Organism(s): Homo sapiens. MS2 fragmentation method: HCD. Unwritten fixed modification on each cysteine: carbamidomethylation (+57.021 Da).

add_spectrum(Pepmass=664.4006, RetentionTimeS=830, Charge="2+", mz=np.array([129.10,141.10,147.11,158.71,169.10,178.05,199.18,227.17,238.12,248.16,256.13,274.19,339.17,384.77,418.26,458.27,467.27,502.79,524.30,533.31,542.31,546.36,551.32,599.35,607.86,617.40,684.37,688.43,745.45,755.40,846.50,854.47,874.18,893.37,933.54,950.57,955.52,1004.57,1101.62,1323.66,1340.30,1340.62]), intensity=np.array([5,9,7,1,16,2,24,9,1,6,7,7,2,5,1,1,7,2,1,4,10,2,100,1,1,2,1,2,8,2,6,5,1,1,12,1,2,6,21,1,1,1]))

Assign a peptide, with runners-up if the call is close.
IIPASTGAAKAVTK
Estimated confidence: 99%

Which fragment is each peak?
147.11: y1
248.16: y2
418.26: y4
546.36: y5
617.40: y6
688.43: y7
745.45: y8
846.50: y9
933.54: y10
467.27: y10++
1004.57: y11
502.79: y11++
1101.62: y12
551.32: y12++
607.86: y13++
227.17: b2
129.10: y1-H2O
542.31: y12-H2O++
599.35: y13-NH3++
199.18: a2
141.10: int(PA-CO)
169.10: int(PA)
238.12: int(PAS-H2O)
256.13: int(PAS)

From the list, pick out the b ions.
b2.

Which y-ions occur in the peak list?
y1, y2, y4, y5, y6, y7, y8, y9, y10, y11, y12 and y13.